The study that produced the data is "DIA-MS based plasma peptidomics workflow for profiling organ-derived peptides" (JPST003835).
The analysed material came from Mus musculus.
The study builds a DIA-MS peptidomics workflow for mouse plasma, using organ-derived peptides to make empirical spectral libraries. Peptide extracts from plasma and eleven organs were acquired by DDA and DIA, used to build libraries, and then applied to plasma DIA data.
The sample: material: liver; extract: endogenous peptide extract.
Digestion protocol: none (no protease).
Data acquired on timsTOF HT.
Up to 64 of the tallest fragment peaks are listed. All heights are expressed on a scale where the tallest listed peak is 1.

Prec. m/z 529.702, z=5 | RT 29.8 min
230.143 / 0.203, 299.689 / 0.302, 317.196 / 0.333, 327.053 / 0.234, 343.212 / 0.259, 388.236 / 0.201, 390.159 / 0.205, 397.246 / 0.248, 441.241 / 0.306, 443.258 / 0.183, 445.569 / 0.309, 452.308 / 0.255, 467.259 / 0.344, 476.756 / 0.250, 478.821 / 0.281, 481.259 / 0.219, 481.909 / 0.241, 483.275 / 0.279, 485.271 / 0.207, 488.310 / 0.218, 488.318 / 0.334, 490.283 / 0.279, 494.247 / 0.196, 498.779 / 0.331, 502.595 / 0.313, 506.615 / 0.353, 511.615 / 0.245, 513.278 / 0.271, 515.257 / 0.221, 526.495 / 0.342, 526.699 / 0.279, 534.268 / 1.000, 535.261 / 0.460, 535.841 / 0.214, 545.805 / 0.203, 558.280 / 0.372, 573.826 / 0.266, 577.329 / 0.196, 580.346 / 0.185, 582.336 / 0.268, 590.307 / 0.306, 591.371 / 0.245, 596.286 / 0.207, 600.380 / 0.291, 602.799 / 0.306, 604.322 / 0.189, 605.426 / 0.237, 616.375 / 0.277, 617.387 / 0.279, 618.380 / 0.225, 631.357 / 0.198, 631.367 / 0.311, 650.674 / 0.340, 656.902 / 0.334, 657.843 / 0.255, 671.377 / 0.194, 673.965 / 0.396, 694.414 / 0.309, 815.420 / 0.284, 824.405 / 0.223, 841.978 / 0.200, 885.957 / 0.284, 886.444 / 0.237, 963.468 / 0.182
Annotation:
ion	m/z
y4	488.318
y5	616.375
y8^2	478.821
y11^2	656.902
b7^2	476.756
b8^2	534.268
b9^2	602.799
y5-H2O^2	299.689
y10-NH3^2	591.371
b10-H2O^2	657.843
b14-NH3^2	885.957
internal KNEI	485.271
internal RYFE	596.286
Top hit: SRLRYFEDHKNEIVKIQSLLR
Conf.: 90%
Other possibilities: none close
Modifications: none | Share of listed intensity explained: 24% | Source protein: Ras GTPase-activating-like protein IQGAP2 (Iqgap2, Q3UQ44) | Position in protein: 742-762 | Species: Mus musculus | Precursor neutral mass: 2643.474 Da | Order not fixed by the main ion series: S1-E7, N11-I13, V14-I16, S18-R21